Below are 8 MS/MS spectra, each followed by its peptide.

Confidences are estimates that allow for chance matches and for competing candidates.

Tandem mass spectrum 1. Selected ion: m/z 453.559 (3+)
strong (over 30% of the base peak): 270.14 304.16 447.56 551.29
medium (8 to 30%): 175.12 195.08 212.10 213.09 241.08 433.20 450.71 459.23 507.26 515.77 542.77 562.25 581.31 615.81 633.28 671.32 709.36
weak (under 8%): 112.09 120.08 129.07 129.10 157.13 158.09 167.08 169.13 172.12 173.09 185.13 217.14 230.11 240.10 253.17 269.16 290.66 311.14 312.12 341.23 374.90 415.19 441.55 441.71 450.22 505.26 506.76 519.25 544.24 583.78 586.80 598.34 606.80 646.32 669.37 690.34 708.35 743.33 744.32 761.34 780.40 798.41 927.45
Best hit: QEALRQAEEER
Estimated confidence: 99%
Annotated peaks:
ion	m/z
y_1	175.12
y_2	304.16
y_3	433.20
y_4	562.25
y_5	633.28
y_6	761.34
y_7++	459.23
y_8++	515.77
y_9++	551.29
y_10++	615.81
b_5	598.34
y_1-NH3	158.09
y_3-H2O	415.19
y_4-H2O	544.24
y_6-H2O	743.33
y_6-NH3	744.32
y_7-H2O++	450.22
y_7-NH3++	450.71
y_8-H2O++	506.76
y_8-NH3++	507.26
y_9-NH3++	542.77
y_10-H2O++	606.80
b_2-H2O	240.10
b_2-NH3	241.08
b_3-H2O	311.14
b_3-NH3	312.12
b_5-NH3	581.31
b_5-H2O++	290.66
b_6-NH3	709.36
b_7-NH3	780.40
b_9-H2O++	519.25
b_10-H2O++	583.78
a_2	230.11
precursor-H2O+++	447.56
int. AL-CO	157.13
int. AL	185.13
int. ALR	341.23
imm(R-NH3)	112.09

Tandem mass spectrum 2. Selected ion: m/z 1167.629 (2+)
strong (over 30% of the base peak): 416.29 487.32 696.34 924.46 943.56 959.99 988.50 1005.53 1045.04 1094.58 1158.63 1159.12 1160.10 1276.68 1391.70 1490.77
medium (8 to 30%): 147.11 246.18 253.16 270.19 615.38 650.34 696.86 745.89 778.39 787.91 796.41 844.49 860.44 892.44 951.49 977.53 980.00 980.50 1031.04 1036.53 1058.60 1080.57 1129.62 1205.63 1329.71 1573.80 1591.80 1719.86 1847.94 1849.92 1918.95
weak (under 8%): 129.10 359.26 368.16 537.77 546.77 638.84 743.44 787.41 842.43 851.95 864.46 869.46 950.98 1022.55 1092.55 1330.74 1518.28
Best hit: IRHNEQNLSLADVTQQAGLVK
Estimated confidence: 99%
Annotated peaks:
ion	m/z
y_1	147.11
y_2	246.18
y_3	359.26
y_4	416.29
y_5	487.32
y_6	615.38
y_7	743.44
y_8	844.49
y_9	943.56
y_11	1129.62
b_2	270.19
b_5	650.34
b_6	778.39
b_7	892.44
b_8	1005.53
b_9	1092.55
b_10	1205.63
b_11	1276.68
b_11++	638.84
b_12	1391.70
b_13	1490.77
b_13++	745.89
b_14	1591.80
b_14++	796.41
b_15	1719.86
b_15++	860.44
b_16	1847.94
b_16++	924.46
b_17++	959.99
b_18++	988.50
b_19++	1045.04
b_20++	1094.58
y_1-H2O	129.10
b_2-NH3	253.16
b_14-H2O	1573.80
b_14-H2O++	787.41
b_17-H2O++	950.98
b_19-NH3++	1036.53
a_8	977.53
precursor-H2O++	1158.63
precursor-NH3++	1159.12
b_14-H2O++ M+1	787.91

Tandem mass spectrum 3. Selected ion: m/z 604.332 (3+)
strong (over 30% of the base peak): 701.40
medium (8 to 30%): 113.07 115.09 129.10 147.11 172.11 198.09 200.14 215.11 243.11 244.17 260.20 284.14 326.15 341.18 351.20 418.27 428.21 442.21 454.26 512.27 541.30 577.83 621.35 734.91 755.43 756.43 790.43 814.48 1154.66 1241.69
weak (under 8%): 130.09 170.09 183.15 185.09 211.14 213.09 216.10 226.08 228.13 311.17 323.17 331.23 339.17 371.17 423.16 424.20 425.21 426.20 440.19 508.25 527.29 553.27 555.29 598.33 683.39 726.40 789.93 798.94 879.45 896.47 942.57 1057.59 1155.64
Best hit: GR[Deamidated]QNISPDKIPWSALK
Estimated confidence: 99%
Annotated peaks:
ion	m/z
y_1	147.11
y_2	260.20
y_3	331.23
y_4	418.27
y_6	701.40
y_6++	351.20
y_7	814.48
y_8	942.57
y_9	1057.59
y_10	1154.66
y_10++	577.83
y_11	1241.69
y_11++	621.35
y_13++	734.91
y_14++	798.94
b_2	215.11
y_1-H2O	129.10
y_1-NH3	130.09
y_6-H2O	683.39
y_13-NH3++	726.40
y_14-NH3++	790.43
b_2-NH3	198.09
b_3-NH3	326.15
b_4-NH3	440.19
b_5-NH3	553.27
precursor-H2O+++	598.33
int. IP-CO	183.15
int. SP	185.09
int. NI-CO	200.14
int. IP	211.14
int. PD	213.09
int. NI	228.13
int. QN	243.11
int. PW	284.14
int. PDK	341.18
int. PWS	371.17
int. SPDK	428.21
int. PWSA	442.21
int. PDKI	454.26
int. PWSAL	555.29

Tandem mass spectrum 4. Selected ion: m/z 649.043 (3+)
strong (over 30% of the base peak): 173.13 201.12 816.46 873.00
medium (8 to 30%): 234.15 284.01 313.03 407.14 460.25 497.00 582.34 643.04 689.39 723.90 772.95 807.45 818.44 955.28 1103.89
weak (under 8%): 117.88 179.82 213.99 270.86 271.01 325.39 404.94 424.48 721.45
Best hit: SLISVVRSATLETKPESK
Estimated confidence: 90%
Annotated peaks:
ion	m/z
y_2	234.15
y_4	460.25
y_6	689.39
y_7	818.44
y_14++	772.95
y_15++	816.46
y_16++	873.00
y_16+++	582.34
b_2	201.12
y_15-H2O++	807.45
a_2	173.13
precursor-H2O+++	643.04

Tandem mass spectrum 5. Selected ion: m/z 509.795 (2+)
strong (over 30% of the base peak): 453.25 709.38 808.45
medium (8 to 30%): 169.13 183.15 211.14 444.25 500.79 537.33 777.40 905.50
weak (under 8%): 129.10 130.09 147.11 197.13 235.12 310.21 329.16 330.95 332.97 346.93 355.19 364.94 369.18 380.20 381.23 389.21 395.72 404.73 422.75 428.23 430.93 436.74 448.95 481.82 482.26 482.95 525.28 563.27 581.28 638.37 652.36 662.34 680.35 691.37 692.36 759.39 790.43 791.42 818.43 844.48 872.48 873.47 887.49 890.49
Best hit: LPVGDRPHK
Estimated confidence: 99%
Annotated peaks:
ion	m/z
y_1	147.11
y_3	381.23
y_4	537.33
y_5	652.36
y_6	709.38
y_6++	355.19
y_7	808.45
y_7++	404.73
y_8	905.50
y_8++	453.25
b_2	211.14
b_3	310.21
b_5	482.26
b_6	638.37
b_8	872.48
b_8++	436.74
y_1-H2O	129.10
y_1-NH3	130.09
y_6-H2O	691.37
y_6-NH3	692.36
y_7-H2O	790.43
y_7-NH3	791.42
y_7-H2O++	395.72
y_8-H2O	887.49
y_8-H2O++	444.25
b_8-NH3++	428.23
a_2	183.15
a_8	844.48
precursor-H2O++	500.79
int. PV-CO	169.13
int. PV	197.13
int. PH	235.12
int. GDR	329.16
int. PVGD	369.18
int. PVGDR	525.28

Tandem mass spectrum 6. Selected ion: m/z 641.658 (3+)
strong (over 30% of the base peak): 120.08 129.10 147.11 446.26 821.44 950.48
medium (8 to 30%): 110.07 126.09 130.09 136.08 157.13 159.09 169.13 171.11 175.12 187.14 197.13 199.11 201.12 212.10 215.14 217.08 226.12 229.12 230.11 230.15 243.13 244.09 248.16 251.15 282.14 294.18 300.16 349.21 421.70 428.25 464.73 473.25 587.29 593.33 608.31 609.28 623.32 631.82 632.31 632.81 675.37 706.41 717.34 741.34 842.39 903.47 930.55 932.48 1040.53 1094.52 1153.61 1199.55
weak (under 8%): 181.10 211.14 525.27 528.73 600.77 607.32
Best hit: [Acetyl]-KDEKTDTLEDLFPTTK
Estimated confidence: 98%
Annotated peaks:
ion	m/z
y_1	147.11
y_2	248.16
y_3	349.21
y_4	446.26
y_5	593.33
y_6	706.41
y_7	821.44
y_8	950.48
b_1	171.11
b_10++	609.28
y_1-H2O	129.10
y_1-NH3	130.09
y_2-H2O	230.15
y_4-H2O	428.25
y_8-H2O	932.48
b_4-H2O	525.27
b_6-H2O	741.34
b_7-H2O	842.39
b_7-H2O++	421.70
b_10-H2O	1199.55
b_10-NH3++	600.77
int. PT-H2O	181.10
int. TL-CO	187.14
int. TL-H2O	197.13
int. PT	199.11
int. DL-CO	201.12
int. TL	215.14
int. TD	217.08
int. DL	229.12
int. LE	243.13
int. PTT-H2O	282.14
int. PTT	300.16
imm(F)	120.08

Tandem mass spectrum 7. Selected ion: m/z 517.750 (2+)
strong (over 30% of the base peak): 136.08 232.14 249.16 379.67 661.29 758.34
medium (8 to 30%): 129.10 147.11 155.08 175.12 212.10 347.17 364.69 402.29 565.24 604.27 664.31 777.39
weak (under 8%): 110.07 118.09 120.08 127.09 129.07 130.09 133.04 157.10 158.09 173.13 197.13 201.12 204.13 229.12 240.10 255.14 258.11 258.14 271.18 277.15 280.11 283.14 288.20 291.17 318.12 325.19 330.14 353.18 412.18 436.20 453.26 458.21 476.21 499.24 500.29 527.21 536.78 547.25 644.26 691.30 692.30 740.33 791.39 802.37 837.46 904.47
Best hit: LYPGGAEN[Deamidated]GR
Estimated confidence: 99%
Annotated peaks:
ion	m/z
y_1	175.12
y_2	232.14
y_3	347.17
y_4	476.21
y_5	547.25
y_6	604.27
y_7	661.29
y_8	758.34
y_8++	379.67
b_2	277.15
y_1-NH3	158.09
y_3-NH3	330.14
y_7-NH3	644.26
y_8-H2O	740.33
a_2	249.16
int. PG-CO	127.09
int. GA	129.07
int. PG	155.08
int. PGG	212.10
int. GAE-H2O	240.10
int. GAE	258.11
int. PGGA	283.14
int. PGGAE	412.18
int. PGGAEN[Deamidated]	527.21
imm(Y)	136.08

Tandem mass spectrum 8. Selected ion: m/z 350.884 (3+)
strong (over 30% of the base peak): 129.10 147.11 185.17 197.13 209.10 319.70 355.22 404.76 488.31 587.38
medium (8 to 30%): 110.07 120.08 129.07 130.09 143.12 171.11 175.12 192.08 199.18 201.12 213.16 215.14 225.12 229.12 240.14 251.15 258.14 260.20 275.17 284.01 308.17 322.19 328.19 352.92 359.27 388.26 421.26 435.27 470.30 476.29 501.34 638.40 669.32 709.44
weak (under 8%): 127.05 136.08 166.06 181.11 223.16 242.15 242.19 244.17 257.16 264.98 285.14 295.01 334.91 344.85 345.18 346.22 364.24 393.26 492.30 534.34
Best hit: EIVAHIIQK
Estimated confidence: 99%
Annotated peaks:
ion	m/z
y_1	147.11
y_2	275.17
y_3	388.26
y_4	501.34
y_5	638.40
y_5++	319.70
y_6	709.44
y_6++	355.22
y_7++	404.76
y_1-H2O	129.10
y_1-NH3	130.09
y_2-H2O	257.16
y_2-NH3	258.14
b_2-H2O	225.12
a_2	215.14
int. VAH	308.17
int. AHI	322.19
int. HII	364.24
int. IVAH	421.26
int. AHII	435.27
imm(H)	110.07

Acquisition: Sample source (organism): Homo sapiens. Protein cleavage by trypsin. Peptide fragmentation: HCD.